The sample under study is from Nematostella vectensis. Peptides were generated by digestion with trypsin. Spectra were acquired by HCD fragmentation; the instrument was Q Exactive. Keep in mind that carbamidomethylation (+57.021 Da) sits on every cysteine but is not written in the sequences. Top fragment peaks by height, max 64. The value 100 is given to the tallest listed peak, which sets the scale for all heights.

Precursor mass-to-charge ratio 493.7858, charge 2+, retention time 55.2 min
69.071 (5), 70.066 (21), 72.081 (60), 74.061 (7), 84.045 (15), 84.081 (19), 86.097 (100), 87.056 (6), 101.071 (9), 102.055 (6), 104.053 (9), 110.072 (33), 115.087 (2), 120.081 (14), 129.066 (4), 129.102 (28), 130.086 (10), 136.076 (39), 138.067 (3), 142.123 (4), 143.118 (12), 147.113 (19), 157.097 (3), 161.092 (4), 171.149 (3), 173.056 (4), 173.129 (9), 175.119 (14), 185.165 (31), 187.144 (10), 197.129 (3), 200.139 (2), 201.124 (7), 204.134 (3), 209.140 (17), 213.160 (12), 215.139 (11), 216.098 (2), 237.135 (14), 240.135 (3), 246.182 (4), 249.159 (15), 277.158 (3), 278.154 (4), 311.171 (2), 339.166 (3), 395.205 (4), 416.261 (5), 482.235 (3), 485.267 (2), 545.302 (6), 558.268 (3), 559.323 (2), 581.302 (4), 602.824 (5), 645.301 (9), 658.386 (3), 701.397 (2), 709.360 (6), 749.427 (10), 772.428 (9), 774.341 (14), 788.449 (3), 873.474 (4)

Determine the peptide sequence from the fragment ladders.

Neutral precursor mass: 985.557 Da, from m/z 493.7858 at charge 2+.

Beginning at water plus a proton (19.018), read the y ions from the C-terminus:
y1 175.119: +156.101 = R
y3 416.261: +241.142 = possibly L/I + Q
y4 545.302: +129.041 = E
y5 658.386: +113.084 = L/I
y6 772.428: +114.042 = N
y7 873.474: +101.046 = T
MH+ - last y ion: 113.09 = L/I

Sequence with mass gaps: LTNLE{241.142}R. I and L are not distinguished.

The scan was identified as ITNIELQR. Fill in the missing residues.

241.142: LQ, 241.143 by calculation
Total: 985.556 Da calculated, 985.557 Da from the precursor.

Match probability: 99%
Peaks accounted for: 74.061 Imm-T, 84.045 Imm-E-H2O, 86.097 Imm-L/I, 87.056 Imm-N, 101.071 Imm-Q, 102.055 Imm-E, 175.119 y1, 187.144 a2, 197.129 b2-H2O, 215.139 b2, 311.171 b3-H2O, 416.261 y3, 485.267 precursor-NH3²⁺, 545.302 y4, 658.386 y5, 772.428 y6, 873.474 y7